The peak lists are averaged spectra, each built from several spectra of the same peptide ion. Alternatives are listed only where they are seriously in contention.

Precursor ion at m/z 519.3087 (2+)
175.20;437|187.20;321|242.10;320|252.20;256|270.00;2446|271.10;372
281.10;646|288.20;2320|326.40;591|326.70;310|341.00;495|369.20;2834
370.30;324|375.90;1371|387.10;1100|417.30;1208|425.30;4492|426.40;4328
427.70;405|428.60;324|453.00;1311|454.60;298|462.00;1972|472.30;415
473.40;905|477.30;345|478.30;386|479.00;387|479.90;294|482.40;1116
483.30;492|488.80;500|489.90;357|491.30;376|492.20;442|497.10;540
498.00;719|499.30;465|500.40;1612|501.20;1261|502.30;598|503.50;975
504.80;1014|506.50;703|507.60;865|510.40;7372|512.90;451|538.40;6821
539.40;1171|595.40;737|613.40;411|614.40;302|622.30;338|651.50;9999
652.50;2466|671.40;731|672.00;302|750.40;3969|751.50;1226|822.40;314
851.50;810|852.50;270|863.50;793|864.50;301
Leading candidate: DATVILHLR, very strong
Molecular formula: C46H80N14O13
Monoisotopic mass: 1036.6029 Da
Source protein: Putative alpha,alpha-trehalose-phosphate synthase [UDP-forming] 106 kDa subunit (SPAC2E11.16c, O14081)
Residues: 810-818
Species: Schizosaccharomyces pombe
Peak labels: {"175.20": "y1+", "187.20": "b2+", "270.00": "b3-H2O+ or y4++", "288.20": "y2+ or b3+", "369.20": "b4-H2O+", "370.30": "b4-H2O+ iso1", "375.90": "y6++ or b7++", "387.10": "b4+", "417.30": "y7-H2O++", "425.30": "y3+", "453.00": "y8-H2O++", "462.00": "y8++", "482.40": "b5-H2O+", "483.30": "b5-H2O+ iso1", "500.40": "b5+", "510.40": "precursor-H2O++", "538.40": "y4+", "539.40": "y4+ iso1", "595.40": "b6-H2O+", "613.40": "b6+", "651.50": "y5+", "652.50": "y5+ iso1", "750.40": "y6+ or b7+", "851.50": "y7+", "852.50": "y7+ iso1", "863.50": "b8+", "864.50": "b8+ iso1"}

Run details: The sample derives from Schizosaccharomyces pombe. Fragmentation mode: CID. Low-resolution MS/MS; allow 0.5 m/z on fragment masses.